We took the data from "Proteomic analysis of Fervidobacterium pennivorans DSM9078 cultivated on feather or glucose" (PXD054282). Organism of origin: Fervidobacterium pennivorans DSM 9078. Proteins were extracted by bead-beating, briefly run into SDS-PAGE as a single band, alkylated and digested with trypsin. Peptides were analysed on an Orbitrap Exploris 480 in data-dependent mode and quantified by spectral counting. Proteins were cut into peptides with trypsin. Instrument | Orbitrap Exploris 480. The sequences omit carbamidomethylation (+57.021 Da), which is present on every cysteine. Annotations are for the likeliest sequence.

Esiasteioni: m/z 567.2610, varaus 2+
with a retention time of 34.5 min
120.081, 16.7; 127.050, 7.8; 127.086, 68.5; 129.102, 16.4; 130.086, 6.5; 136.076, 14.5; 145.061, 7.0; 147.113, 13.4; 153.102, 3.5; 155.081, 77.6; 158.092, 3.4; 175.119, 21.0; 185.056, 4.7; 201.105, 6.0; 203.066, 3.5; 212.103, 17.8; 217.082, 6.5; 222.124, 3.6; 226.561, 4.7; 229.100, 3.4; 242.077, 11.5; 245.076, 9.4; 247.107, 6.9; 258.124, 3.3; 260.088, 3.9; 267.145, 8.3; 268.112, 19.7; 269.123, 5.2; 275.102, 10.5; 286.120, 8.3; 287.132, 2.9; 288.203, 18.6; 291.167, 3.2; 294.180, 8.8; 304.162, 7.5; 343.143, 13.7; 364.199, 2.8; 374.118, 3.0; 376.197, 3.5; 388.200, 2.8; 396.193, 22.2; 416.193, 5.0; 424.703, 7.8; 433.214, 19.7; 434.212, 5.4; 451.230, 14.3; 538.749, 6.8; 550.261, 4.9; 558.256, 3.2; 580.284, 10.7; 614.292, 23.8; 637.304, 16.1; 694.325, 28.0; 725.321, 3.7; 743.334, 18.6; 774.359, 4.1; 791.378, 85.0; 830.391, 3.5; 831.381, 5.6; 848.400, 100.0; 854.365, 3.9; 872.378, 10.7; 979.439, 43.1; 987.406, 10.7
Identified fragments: 175.119 y(1) +R, 376.197 y(4) +GSG, 433.214 y(5) +G, 580.284 y(6) +F, 637.304 y(7) +G, 694.325 y(8) +G, 791.378 y(9) +P, 396.193 y(9)++, 848.400 y(10) +G, 424.703 y(10)++, 979.439 y(11) +M, 538.749 y(12)++ +P, 155.081 b(2) +GP, 286.120 b(3) +M, 343.143 b(4) +G, 158.092 y(1)-NH3, 416.193 y(5)-NH3, 774.359 y(9)-NH3, 830.391 y(10)-H2O, 831.381 y(10)-NH3, 268.112 b(3)-H2O, 127.086 a(2), 258.124 a(3), 558.256 prec-H2O++, 201.105 int PM-CO, 212.103 int GPG, 229.100 int PM, 269.123 int GPGG, 120.081 imm F
Possible peptides:
1) GPMGPGGFGGSGR [confident]
Modifications: none
Elemental formula: C47H72N16O15S
Calculated mass: 1132.5084 Da
Matched intensity: 69%
Protein's organism: Fervidobacterium pennivorans
Neutral mass: 1132.507 Da
Order not fixed by the main ion series: G10-G12
Probable second peptide in the scan: GSDEEYFER (2+), giving 145.061 b(2), 260.088 b(3), 304.162 y(2), 451.230 y(3), 614.292 y(4), 743.334 y(5), 872.378 y(6), 987.406 y(7)